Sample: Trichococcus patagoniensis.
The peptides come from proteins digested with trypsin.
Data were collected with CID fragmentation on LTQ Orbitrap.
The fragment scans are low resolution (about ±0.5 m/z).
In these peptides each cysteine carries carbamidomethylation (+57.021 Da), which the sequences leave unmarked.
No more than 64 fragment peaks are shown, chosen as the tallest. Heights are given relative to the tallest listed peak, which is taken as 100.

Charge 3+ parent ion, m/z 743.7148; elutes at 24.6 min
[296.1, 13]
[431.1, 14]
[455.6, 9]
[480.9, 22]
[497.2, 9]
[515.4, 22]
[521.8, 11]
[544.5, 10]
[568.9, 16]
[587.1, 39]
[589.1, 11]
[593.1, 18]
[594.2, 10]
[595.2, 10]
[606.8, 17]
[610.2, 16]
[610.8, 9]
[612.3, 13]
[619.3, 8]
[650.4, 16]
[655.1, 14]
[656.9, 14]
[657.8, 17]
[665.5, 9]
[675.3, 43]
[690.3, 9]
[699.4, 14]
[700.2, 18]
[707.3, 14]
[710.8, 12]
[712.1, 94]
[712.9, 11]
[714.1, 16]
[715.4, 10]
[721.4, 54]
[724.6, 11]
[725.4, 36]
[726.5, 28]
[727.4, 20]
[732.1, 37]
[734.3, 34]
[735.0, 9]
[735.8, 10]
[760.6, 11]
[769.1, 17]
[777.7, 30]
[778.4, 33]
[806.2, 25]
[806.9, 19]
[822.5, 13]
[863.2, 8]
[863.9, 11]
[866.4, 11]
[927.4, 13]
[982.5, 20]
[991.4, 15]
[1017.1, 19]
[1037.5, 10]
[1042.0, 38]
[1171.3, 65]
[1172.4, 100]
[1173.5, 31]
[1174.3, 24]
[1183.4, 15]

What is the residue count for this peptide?
It contains 21 residues.

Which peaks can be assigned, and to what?
675.3 (y6+); 700.2 (b7+); 521.8 (b10++); 606.8 (b12++); 721.4 (b14++); 777.7 (b15++); 806.2 (b16++); 927.4 (b18++); 1042.0 (b20++); 982.5 (b19-H2O++); 991.4 (b19++ or y18-H2O++)

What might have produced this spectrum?
TAGRNEADLNGITQLGNQQTK (99%)

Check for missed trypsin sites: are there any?
Total missed: 1 (after R4).

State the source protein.
NADPH-dependent 7-cyano-7-deazaguanine reductase (queF, A0A2T5IBA1), residues 2 to 22.

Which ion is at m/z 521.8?
m/z 521.8 is due to b10++, that is, the first 10 residues (TAGRNEADLN), charge 2+.